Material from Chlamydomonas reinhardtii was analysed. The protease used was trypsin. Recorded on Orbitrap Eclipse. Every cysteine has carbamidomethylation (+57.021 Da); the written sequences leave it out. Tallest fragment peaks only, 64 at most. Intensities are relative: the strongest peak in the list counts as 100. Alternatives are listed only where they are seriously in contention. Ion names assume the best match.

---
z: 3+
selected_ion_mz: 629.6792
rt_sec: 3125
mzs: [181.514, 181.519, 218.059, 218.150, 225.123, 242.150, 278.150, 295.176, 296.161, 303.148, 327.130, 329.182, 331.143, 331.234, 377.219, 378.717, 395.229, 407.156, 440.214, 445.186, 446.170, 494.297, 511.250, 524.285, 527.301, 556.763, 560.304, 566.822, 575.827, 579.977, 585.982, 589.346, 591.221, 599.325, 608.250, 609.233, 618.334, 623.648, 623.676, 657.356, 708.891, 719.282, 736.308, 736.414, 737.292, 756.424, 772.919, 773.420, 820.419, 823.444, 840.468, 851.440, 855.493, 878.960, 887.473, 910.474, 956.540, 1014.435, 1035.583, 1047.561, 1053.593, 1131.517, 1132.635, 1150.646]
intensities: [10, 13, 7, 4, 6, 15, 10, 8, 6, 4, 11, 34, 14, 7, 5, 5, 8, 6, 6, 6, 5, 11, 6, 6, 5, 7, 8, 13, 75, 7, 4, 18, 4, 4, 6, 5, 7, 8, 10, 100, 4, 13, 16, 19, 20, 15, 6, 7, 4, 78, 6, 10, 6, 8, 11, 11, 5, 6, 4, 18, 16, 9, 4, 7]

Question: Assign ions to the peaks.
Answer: 225.123 -> b2-NH3; 242.150 -> b2; 295.176 -> y5^2; 524.285 -> y9^2; 589.346 -> y5; 623.676 -> parent-H2O^3; 708.891 -> y12^2; 736.414 -> y6; 772.919 -> y13^2; 773.420 -> y13^2 M+1; 823.444 -> y14^2; 840.468 -> b7; 851.440 -> y7; 878.960 -> y15-NH3^2; 887.473 -> y15^2; 1047.561 -> y9

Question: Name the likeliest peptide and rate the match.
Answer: IQTQNRVPVDFPGFIR, probability 0.99

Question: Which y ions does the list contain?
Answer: y5, y6, y7, y9, y12, y13, y14 and y15.

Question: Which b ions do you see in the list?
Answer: b2 and b7.